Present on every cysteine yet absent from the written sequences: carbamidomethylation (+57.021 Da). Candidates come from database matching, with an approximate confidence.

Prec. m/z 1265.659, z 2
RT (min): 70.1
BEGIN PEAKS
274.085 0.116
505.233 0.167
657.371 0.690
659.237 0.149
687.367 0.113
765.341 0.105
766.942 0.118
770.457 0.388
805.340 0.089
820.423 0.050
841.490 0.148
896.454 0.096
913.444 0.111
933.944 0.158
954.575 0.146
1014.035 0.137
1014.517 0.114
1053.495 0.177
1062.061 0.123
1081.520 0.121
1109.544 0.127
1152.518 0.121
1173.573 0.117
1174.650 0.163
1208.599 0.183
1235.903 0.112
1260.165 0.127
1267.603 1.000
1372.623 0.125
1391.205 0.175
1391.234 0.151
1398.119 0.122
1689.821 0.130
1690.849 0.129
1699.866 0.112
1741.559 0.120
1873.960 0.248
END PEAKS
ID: TAFEDLIGSGEANSLALALPQGTVR - 60%
What each peak is:
* 505.233 = internal-FEDL
* 657.371 = y6
* 770.457 = y7
* 841.490 = y8
* 954.575 = y9
* 1689.821 = b17
* 1873.960 = b19

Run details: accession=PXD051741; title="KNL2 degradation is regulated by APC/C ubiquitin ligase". Source organism: Arabidopsis thaliana. Conditions of this sample: extract: IgG bead affinity purification, in-gel tryptic digest. Cleavage enzyme: trypsin. Acquired on maXis.